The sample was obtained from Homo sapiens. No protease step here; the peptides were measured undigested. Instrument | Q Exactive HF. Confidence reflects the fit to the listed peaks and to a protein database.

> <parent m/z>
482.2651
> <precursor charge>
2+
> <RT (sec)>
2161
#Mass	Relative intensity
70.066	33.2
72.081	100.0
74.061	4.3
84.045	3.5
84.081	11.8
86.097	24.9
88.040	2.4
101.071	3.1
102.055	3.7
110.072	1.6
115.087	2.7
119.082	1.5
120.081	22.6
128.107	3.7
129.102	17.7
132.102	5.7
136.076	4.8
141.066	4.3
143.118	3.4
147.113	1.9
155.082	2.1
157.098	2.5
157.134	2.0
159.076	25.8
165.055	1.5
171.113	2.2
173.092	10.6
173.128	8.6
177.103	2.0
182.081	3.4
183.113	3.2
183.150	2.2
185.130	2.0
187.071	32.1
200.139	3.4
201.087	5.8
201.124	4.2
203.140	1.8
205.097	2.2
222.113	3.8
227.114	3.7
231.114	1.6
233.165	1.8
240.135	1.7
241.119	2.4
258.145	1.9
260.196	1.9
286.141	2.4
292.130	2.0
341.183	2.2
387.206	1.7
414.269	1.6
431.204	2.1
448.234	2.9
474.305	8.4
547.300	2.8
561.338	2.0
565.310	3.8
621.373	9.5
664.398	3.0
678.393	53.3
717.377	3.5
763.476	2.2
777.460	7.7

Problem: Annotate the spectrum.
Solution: {"Imm-V": 72.081, "Imm-L/I": 86.097, "a1": 88.040, "Imm-F": 120.081, "internal-VG-CO": 129.102, "y1": 132.102, "internal-AV-CO": 143.118, "internal-VG": 157.098, "a2": 159.076, "internal-AV": 171.113, "internal-GF-CO": 177.103, "b2": 187.071, "internal-GF": 205.097, "a3": 258.145, "b3": 286.141, "internal-GFS": 292.130, "internal-GFSR": 448.234, "y4": 474.305, "y5": 621.373, "y6": 678.393, "y7": 777.460}

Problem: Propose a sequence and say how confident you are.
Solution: DAVGFSRVI (99%)

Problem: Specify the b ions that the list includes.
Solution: b2 and b3.

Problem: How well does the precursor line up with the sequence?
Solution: Taking 482.2665 as the calculated m/z, the error equals -3.0 ppm.

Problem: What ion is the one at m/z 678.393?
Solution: The identity of the m/z 678.393 peak is y6: the last 6 residues (GFSRVI), charge 1+.